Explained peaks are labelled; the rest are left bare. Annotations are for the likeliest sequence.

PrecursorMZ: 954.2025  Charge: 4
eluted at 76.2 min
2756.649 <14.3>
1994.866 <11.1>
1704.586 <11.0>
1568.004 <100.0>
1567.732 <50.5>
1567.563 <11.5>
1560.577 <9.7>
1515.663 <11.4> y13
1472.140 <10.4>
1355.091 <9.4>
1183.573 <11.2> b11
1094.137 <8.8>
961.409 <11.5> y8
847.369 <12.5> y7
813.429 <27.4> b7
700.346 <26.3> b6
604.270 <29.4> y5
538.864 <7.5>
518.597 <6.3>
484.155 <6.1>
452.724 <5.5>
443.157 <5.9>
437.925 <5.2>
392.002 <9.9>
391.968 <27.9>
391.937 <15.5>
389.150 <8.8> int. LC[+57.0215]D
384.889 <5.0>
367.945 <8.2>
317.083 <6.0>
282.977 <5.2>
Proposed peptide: IMRPSDIPDTGLLC[+57.0215]DILWSDPDKDVNGWAENDR
P(correct): 0.60
Neutral mass: 3812.781 Da

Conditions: The sample was sourced from Schistosoma mansoni. The study maps the proteins of the esophagus and gut of adult Schistosoma mansoni to find vaccine candidates targeted by protective immunity. Dissected esophageal fragments and male heads were compared by shotgun proteomics with the posterior third of the male body, used as a reference proteome for relative quantification. The sample: material: esophageal fragment; time: adult, 45 days after mouse infection. The protein sample was treated with trypsin for digestion.